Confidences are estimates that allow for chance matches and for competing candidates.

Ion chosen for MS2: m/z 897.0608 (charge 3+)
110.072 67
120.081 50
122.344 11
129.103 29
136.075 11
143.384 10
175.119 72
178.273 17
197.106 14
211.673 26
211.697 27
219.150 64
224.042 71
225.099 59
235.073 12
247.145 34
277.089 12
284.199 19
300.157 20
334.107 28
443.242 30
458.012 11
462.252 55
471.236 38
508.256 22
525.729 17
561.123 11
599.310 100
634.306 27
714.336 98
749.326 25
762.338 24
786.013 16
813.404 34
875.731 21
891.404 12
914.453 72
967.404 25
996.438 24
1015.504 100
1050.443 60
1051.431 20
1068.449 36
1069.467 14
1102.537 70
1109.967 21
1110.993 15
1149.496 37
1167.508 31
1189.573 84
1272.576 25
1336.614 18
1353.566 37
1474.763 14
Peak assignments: y8 (1015.504), y4 (599.310), y5 (714.336), y10 (1189.573), y7 (914.453), y1 (175.119), y9 (1102.537), immonium H (110.072), a2 (219.150), b9-H2O (1050.443), int. SH (225.099), y3 (462.252), immonium F (120.081), b4 (471.236), b12 (1353.566), b10-H2O (1149.496), b9 (1068.449), b2 (247.145), y6 (813.404), b10 (1167.508), a4 (443.242), int. DSM (334.107), b5 (634.306), b8 (967.404), b6 (749.326), y8²⁺ (508.256), prec-CH4SO³⁺ (875.731), y19²⁺ (1109.967), y4²⁺ (300.157), y11 (1336.614), b9-H2O²⁺ (525.729), int. M[+15.9949]S (235.073), immonium Y (136.075)
Peptide matches:
- VFSHYDSMTVGEM[+15.9949]SSTTVDHC[+71.0371]IR (90%)
Protein match: Trehalose-6-phosphate hydrolase (treA, P39795)
Location: 243-265
Precursor neutral mass: 2688.161 Da

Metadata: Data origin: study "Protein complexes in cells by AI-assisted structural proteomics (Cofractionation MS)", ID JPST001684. The sample was obtained from Bacillus subtilis subsp. subtilis str. 168. Recorded for this sample: strain: 168. Protein digestion was performed with trypsin. The instrument used was Q Exactive.